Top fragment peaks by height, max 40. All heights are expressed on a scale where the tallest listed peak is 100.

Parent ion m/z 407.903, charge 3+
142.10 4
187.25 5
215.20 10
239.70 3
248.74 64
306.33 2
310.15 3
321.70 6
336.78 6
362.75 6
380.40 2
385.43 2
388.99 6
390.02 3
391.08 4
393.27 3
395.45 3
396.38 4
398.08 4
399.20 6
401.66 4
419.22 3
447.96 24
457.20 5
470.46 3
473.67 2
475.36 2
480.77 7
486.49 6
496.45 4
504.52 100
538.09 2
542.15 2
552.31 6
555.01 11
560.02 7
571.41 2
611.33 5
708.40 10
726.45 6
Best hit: LTLGLLDPHSR
Estimated probability: 99%
Formula: C54H92N16O16 | Calculated mass: 1220.6877 Da
Peak labels: a2 (187.25) | b2 (215.20) | y4++ (248.74) | y6++ (362.75) | y3 (399.20) | y7++ (419.22) | y8++ (447.96) | b9++ (480.77) | y9++ (504.52) | y10++ (555.01) | y5 (611.33) | b7-H2O (708.40) | b7 (726.45)

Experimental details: Species in the dataset: Bathymodiolus thermophilus and Bathymodiolus azoricus. Proteolysis: trypsin. Expect fragment mass errors of up to 0.5 m/z.